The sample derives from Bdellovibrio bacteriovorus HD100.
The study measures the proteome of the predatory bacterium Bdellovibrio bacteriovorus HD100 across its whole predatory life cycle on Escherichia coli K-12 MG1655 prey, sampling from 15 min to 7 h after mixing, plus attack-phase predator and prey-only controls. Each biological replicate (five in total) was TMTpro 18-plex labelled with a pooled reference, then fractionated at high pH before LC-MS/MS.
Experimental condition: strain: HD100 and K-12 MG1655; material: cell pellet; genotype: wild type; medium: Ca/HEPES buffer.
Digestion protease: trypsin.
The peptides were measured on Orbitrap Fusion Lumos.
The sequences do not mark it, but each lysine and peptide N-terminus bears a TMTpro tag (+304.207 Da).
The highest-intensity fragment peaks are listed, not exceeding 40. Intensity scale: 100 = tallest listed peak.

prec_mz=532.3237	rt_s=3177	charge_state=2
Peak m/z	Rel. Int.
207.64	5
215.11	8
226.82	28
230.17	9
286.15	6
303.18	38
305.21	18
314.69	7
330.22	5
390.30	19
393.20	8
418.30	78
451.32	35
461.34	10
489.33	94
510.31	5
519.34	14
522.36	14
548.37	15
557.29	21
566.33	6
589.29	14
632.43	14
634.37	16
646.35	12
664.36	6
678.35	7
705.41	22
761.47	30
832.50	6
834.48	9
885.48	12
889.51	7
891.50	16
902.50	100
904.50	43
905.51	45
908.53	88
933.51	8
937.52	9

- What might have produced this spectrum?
  LTLEAGR (confidence 0.98)

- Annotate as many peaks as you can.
  y3 +AGR 303.18
y6 +TLE 646.35
b1 +L 418.30
b2 +T 519.34
b3 +L 632.43
b4 +E 761.47
y2-NH3 215.11
y3-NH3 286.15
a1 390.30
cleaved tag 305.21

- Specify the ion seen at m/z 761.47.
  m/z 761.47, ion b4, the first 4 residues (LTLE), charge 1+.

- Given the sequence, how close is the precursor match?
  The calculated value is m/z 532.3252, and the resulting error is -2.8 ppm.